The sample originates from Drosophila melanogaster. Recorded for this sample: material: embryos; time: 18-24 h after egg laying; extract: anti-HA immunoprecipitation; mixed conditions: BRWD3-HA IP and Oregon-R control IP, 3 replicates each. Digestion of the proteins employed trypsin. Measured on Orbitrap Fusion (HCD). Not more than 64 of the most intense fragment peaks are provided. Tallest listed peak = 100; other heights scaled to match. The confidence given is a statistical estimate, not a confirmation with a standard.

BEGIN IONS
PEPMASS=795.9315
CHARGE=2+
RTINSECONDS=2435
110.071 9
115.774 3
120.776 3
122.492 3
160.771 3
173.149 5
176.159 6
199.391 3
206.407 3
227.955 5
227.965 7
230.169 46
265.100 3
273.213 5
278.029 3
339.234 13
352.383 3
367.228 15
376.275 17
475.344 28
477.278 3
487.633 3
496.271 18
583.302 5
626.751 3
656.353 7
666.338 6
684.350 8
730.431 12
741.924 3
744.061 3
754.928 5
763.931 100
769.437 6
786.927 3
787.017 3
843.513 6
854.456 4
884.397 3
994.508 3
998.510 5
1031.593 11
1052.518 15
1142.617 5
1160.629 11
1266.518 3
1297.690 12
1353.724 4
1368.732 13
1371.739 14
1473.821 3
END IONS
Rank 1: [+229.1629]-HESTLGM[+15.9949]DVK[+229.1629]
Chance of being right: 99%
Precursor mass error: -0.3 ppm; Matched intensity: 69%; Backbone bonds with an ion: 7 of 9; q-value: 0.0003; Measured neutral mass: 1589.848 Da; Order taken from the database: L5-G6, M7-D8
Annotated peaks:
ion	m/z
H immonium	110.071
tag ion	230.169
a1	339.234
b1	367.228
y1	376.275
y2	475.344
b2	496.271
b3	583.302
a4	656.353
b4-H2O	666.338
b4	684.350
y5-CH4SO	730.431
precursor-CH4SO 2+	763.931
precursor-H2O 2+	786.927
y6-CH4SO	843.513
b6	854.456
y8-CH4SO	1031.593
b8-CH4SO	1052.518
y9-CH4SO	1160.629